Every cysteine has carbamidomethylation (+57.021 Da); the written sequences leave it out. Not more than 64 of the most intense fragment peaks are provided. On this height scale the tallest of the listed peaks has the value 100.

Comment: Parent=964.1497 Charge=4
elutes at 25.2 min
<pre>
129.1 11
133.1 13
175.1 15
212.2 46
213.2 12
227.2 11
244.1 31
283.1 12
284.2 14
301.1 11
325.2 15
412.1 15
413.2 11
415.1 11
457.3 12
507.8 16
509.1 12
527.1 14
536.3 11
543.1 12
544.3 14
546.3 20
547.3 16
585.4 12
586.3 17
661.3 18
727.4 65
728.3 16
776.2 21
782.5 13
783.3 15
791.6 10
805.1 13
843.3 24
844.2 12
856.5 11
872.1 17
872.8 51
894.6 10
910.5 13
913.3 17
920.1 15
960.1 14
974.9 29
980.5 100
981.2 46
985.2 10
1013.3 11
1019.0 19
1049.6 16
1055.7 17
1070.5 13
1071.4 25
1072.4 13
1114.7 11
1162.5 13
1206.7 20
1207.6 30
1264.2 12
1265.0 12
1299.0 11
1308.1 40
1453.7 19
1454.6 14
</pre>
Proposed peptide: DQGNQEQDPNISN[Deamidated]GEEEEEKEPGEVGTHN[Deamidated]DNQER (tentative, 50%) or DQGNQEQDPNISN[Deamidated]GEEEEEKEPGEVGTHNDNQ[Deamidated]ER (speculative, 5%)
Neutral mass: 3852.570 Da
Labelled peaks under the best match: y1 +R = 175.1; y4 +NQE = 546.3; y5 +D = 661.3; y6 +N[Deamidated] = 776.2; y7 +H = 913.3; y7 2+ = 457.3; y8 2+ +T = 507.8; y9 +G = 1071.4; y9 2+ = 536.3; y13 = 1453.7; y13 2+ = 727.4; y17 2+ = 985.2; y18 2+ +E = 1049.6; y22 3+ = 843.3; y23 2+ +S = 1308.1; y23 3+ = 872.8; y26 3+ +PNI = 980.5; y27 3+ +D = 1019.0; b2 +DQ = 244.1; b3 +G = 301.1; b4 +N = 415.1; b5 +Q = 543.1; b3-H2O = 283.1; b3-NH3 = 284.2; b7-NH3 = 783.3; y13 13C = 1454.6

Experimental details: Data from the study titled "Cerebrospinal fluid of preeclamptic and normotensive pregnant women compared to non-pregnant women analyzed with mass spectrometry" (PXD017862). Species sampled: Homo sapiens. Recorded for this sample: material: cerebrospinal fluid. Proteolytic enzyme: trypsin. The mass spectrometer used was Orbitrap Fusion Lumos, with HCD as the fragmentation method. Expect fragment mass errors of up to 0.5 m/z.